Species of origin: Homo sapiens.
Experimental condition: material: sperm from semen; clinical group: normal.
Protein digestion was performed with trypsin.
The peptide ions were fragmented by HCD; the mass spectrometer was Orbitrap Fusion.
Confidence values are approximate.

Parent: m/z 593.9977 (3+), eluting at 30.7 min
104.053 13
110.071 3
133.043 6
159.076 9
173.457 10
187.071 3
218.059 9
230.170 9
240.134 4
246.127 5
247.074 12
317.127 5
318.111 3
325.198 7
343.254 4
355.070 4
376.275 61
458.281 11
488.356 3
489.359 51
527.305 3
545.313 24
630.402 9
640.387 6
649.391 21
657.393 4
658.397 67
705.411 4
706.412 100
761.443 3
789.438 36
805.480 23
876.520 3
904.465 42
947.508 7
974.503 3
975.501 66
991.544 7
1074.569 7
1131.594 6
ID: (+229.16)-IDSLMN(+0.98)AVGC(+57.02)LK(+229.16) (near certain, 99%)
Chemical formula: C71[13C]8H136N16[15N]2O23S2
Theoretical neutral mass: 1778.9676 Da
Bond coverage: 11 of 11
Protein match: Outer dense fiber protein 2 (ODF2, Q5BJF6)
Taxon: Homo sapiens
Neutral mass: 1778.971 Da
Order not fixed by the main ion series: none
Peak identities: {"y1": 376.275, "y2": 489.359, "y3": 649.391, "y3^2": 325.198, "y4": 706.412, "y5": 805.480, "y6": 876.520, "y7": 991.544, "b1": 343.254, "b2": 458.281, "b3": 545.313, "b4": 658.397, "b5": 789.438, "b6": 904.465, "b7": 975.501, "b8": 1074.569, "b9": 1131.594, "b3-H2O": 527.305, "b4-H2O": 640.387, "a4": 630.402, "a5": 761.443, "a7": 947.508, "internal N(+0.98)A-CO": 159.076, "internal N(+0.98)A": 187.071, "internal GC(+57.02)": 218.059, "internal MN(+0.98)": 247.074, "internal VGC(+57.02)": 317.127, "internal MN(+0.98)A": 318.111, "Imm-M": 104.053, "Imm-C(cam)": 133.043, "intact tag": 230.170}